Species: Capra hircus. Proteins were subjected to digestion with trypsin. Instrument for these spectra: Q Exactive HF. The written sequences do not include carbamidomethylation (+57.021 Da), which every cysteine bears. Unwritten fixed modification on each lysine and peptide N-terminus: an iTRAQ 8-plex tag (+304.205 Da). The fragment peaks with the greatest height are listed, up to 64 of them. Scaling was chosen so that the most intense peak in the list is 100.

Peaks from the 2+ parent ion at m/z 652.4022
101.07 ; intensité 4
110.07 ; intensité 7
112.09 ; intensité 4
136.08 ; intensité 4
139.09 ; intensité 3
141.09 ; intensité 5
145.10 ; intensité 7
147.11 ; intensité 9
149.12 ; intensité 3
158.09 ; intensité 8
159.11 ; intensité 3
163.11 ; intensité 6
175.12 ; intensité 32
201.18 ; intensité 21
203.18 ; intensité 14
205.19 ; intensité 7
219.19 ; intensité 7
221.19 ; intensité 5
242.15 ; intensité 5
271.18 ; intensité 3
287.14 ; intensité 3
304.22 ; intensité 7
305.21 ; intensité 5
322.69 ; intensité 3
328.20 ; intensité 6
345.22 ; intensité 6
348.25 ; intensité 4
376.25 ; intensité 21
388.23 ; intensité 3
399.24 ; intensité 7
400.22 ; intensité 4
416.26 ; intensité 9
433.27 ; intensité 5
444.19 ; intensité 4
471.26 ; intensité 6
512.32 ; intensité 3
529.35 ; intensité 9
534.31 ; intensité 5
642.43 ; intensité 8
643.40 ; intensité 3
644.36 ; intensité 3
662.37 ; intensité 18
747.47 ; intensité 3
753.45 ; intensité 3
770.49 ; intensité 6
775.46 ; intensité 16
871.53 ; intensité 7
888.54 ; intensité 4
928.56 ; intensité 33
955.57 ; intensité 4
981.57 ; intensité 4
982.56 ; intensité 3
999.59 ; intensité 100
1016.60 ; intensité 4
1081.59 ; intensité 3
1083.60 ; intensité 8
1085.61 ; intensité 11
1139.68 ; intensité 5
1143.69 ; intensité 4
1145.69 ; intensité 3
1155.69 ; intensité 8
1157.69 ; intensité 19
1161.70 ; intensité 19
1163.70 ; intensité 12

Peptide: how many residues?
10 residues long.

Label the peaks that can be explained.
{"175.12": "y1 +R", "345.22": "y3 +GL", "416.26": "y4 +A", "529.35": "y5 +L", "642.43": "y6 +L", "770.49": "y7 +Q", "871.53": "y8 +T", "928.56": "y9 +G", "376.25": "b1 +A", "433.27": "b2 +G", "534.31": "b3 +T", "662.37": "b4 +Q", "775.46": "b5 +L", "888.54": "b6 +L", "1016.60": "b8 +AG", "158.09": "y1-NH3", "271.18": "y2-NH3", "328.20": "y3-NH3", "399.24": "y4-NH3", "512.32": "y5-NH3", "753.45": "y7-NH3", "644.36": "b4-H2O", "999.59": "b8-NH3", "348.25": "a1", "747.47": "a5", "643.40": "precursor-H2O 2+", "242.15": "int QL", "287.14": "int GTQ", "400.22": "int GTQL", "101.07": "immonium Q", "112.09": "immonium R-NH3", "305.21": "intact tag"}

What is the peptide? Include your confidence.
1. AGTQLLAGLR (0.99)

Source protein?
Integrin alpha-V (ITGAV, A0A452E162), residues 719 to 728 (shared; other genes: 3).

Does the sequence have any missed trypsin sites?
No site was missed.